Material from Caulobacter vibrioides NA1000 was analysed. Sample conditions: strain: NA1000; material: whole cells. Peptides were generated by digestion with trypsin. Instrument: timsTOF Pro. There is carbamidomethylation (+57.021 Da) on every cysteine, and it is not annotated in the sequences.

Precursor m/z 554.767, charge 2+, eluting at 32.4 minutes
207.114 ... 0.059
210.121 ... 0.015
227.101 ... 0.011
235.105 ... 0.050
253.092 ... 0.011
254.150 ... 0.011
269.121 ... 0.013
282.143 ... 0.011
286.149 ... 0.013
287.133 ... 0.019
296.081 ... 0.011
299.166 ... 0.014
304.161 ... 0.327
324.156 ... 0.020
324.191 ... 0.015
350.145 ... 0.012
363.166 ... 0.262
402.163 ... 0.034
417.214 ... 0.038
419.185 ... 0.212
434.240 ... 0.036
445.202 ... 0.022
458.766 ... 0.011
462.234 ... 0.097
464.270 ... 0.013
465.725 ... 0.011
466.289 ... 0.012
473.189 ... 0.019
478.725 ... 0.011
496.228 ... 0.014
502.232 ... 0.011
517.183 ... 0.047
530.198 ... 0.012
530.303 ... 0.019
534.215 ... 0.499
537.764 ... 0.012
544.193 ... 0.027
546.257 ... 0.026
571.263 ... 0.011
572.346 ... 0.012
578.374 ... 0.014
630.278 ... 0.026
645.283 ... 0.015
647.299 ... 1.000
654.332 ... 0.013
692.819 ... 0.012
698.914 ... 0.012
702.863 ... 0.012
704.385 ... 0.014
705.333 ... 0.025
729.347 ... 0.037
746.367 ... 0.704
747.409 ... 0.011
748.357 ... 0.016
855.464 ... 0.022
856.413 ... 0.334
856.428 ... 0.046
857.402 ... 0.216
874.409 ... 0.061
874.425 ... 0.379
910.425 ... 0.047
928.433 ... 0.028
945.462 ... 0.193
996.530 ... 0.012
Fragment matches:
304.161 y2 +ER
419.185 y3 +D
534.215 y4 +D
647.299 y5 +I
324.156 y5^2+
746.367 y6 +V
874.425 y7 +Q
945.462 y8 +A
235.105 b2 +YA
363.166 b3 +Q
462.234 b4 +V
286.149 y2-H2O
287.133 y2-NH3
402.163 y3-NH3
517.183 y4-NH3
630.278 y5-NH3
729.347 y6-NH3
856.413 y7-H2O
857.402 y7-NH3
928.433 y8-NH3
207.114 a2
434.240 a4
546.257 precursor-NH3^2+
473.189 int. IDDE
Peptide: YAQVIDDER
Match confidence: almost certain, 99%
Modifications: none | Chemical formula: C47H73N13O18 | Explained intensity: 87% | Cleavages seen: 7 of 8 | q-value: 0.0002 | Protein match: Large ribosomal subunit protein uL18 (rplR, B8H4F0) | Specificity: one end was not made by the enzyme